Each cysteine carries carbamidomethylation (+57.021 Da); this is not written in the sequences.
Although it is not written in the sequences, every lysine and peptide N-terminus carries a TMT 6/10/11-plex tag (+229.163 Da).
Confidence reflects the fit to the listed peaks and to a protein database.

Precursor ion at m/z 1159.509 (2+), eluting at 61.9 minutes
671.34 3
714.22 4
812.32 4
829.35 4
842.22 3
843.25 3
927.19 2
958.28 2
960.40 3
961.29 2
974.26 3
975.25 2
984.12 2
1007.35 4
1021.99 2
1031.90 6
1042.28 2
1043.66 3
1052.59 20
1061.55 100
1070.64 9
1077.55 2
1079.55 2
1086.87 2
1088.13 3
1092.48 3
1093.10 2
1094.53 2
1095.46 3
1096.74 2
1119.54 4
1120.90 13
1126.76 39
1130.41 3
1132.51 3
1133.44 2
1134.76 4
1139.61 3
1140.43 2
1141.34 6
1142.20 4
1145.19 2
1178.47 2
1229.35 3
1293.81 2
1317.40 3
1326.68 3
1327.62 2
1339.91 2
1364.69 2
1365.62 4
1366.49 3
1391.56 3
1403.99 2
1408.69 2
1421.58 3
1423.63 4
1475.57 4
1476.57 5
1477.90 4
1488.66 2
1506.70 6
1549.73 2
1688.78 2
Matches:
1. DNLVS[+79.9663]SIHTDDS[+79.9663]LEVER, 30%
2. DNLVSSIHT[+79.9663]DDS[+79.9663]LEVER, 30%
3. DNLVSS[+79.9663]IHTDDS[+79.9663]LEVER, 30%
Precursor neutral mass: 2317.003 Da
Fragment matches under the best match: 1506.70: b11, 829.35: y7-H3PO4, 714.22: y6-H3PO4, 812.32: y6, 671.34: b4, 1391.56: b10, 1042.28: y8, 1293.81: b10-H3PO4, 1488.66: b11-H2O, 1549.73: y13-H3PO4, 1408.69: b11-H3PO4, 1178.47: b9-H3PO4, 1077.55: b8-H3PO4, 1688.78: b13-H3PO4

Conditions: Species: Homo sapiens. Recorded for this sample: strain: HEK293T; material: cells; extract: phosphopeptide enrichment (Fe-NTA); fraction: 4. The enzyme used for digestion was trypsin. Instrument used: Orbitrap Fusion Lumos. Fragmentation used: CID. Expect fragment mass errors of up to 0.5 m/z.